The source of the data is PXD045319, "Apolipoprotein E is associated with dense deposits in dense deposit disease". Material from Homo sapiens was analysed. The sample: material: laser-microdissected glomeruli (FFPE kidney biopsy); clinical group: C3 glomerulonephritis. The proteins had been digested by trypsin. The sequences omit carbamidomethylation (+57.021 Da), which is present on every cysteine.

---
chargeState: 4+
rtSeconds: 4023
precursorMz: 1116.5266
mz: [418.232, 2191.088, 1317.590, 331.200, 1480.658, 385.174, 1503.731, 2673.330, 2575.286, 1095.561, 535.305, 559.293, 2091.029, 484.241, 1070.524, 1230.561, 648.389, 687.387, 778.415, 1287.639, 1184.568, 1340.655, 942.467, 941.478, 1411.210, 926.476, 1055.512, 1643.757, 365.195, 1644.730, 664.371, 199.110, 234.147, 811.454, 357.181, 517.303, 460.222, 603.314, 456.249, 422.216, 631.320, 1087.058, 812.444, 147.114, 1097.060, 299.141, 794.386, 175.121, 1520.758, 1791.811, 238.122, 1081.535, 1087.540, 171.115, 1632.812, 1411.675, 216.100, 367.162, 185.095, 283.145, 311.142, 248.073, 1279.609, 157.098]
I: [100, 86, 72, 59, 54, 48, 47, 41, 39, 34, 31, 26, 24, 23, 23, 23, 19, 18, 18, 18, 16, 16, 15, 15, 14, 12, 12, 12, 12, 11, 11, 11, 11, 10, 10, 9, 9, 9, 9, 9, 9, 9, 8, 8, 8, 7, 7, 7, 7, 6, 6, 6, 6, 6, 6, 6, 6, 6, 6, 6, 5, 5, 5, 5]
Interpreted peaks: 147.11 is y1, 157.10 is y3-18^2, 171.12 is int. GI, 185.10 is int. SP, 199.11 is int. PT, 216.10 is int. SQ, 234.15 is y2, 248.07 is int. SC, 283.15 is int. FY-28, 311.14 is int. FY, 331.20 is y3, 365.20 is b3, 385.17 is int. PTGE, 418.23 is y4, 422.22 is b4, 460.22 is int. PFSQ, 484.24 is int. PTGEV, 517.30 is y5, 535.31 is b5, 559.29 is int. PFSQV, 648.39 is b6, 664.37 is y6, 778.42 is y7, 811.45 is b7, 926.48 is b8, 941.48 is y8, 1055.51 is b9, 1070.52 is y9, 1087.06 is b18-17^2, 1095.56 is b18^2, 1184.57 is b10, 1230.56 is y10, 1287.64 is b22^2, 1317.59 is y11, 1340.66 is b11, 1480.66 is y12, 1503.73 is b12, 2091.03 is b17, 2673.33 is b23
Match: INHGILYDEEK[Formyl]YKPFSQVPTGEVFYYSCEYNFVSPSK
Estimated confidence: 0.85
Alternatives: something else (0.15)
Matched intensity: 73% | Backbone bonds with an ion: 26 of 36 | Order not shown by the fragments: I1-H3, K13-Q17, P19-E22, F24-Y25